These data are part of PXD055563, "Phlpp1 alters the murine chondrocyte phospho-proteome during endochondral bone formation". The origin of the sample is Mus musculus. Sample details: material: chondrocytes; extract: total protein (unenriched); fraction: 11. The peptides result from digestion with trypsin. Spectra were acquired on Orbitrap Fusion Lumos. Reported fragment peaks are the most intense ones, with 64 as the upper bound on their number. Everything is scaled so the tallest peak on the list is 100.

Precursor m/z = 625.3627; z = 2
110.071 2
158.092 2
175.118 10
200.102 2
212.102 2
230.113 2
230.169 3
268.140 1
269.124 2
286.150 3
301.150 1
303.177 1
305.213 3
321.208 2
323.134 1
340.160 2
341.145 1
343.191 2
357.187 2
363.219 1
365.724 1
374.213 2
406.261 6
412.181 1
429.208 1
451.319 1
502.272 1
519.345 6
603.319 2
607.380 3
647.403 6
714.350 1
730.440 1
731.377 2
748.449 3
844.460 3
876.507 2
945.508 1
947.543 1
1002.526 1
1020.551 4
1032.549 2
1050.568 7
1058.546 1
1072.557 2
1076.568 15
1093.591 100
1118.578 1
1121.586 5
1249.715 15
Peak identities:
mz,ion
175.118,y1 +R
303.177,y2 +Q
374.213,y3 +A
502.272,y4 +Q
603.319,y5 +T
731.377,y6 +Q
844.460,y7 +I
406.261,b1 +[TMTpro]-T
519.345,b2 +I
647.403,b3 +Q
748.449,b4 +T
876.507,b5 +Q
947.543,b6 +A
158.092,y1-17
286.150,y2-17
357.187,y3-17
714.350,y6-17
730.440,b4-18
1249.715,prec
301.150,int. TQA
429.208,int. QTQA
305.213,intact tag
Hits: {"[TMTpro]-TIQTQAQR": "99%"}
Modifications: a TMTpro tag on the N-terminus
Mass error: -0.2 ppm
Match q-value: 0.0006
From protein: RNA polymerase II-associated factor 1 homolog (Paf1, Q8K2T8)
Precursor neutral mass: 1248.711 Da
Order not fixed by the main ion series: none